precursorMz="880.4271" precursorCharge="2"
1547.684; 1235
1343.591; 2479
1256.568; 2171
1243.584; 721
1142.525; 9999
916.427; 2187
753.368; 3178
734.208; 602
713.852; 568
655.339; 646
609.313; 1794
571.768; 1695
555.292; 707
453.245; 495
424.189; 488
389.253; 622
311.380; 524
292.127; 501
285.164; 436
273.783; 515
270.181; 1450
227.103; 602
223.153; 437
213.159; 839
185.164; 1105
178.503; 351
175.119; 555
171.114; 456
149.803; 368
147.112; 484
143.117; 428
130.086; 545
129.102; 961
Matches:
1. VLGFSNPEYGSPAHER [firm, 99%]
Mods: none
Calculated monoisotopic mass: 1758.8325 Da
Mass error: +4.0 ppm
Intensity explained: 78%
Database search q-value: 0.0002
Protein match: HAD hydrolase, family IA, variant 3 (ANACAC_00560, B0MAI5)
Protein positions: 182-197
Taxon: Anaerostipes caccae
Neutral mass: 1758.840 Da
Annotation: 143.117: internal LG-CO, 171.114: internal LG, 175.119: y1, 185.164: a2, 213.159: b2, 227.103: internal PE, 270.181: b3, 292.127: internal GFS, 424.189: y3-NH3, 571.768: y10²⁺, 609.313: y5, 753.368: y7, 916.427: y8, 1142.525: y10, 1256.568: y11, 1343.591: y12, 1547.684: y14

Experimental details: Species in the dataset: Anaerostipes caccae and Pseudoramibacter alactolyticus. Enzyme used for proteolysis: trypsin. Acquisition details: instrument Q Exactive, fragmentation HCD.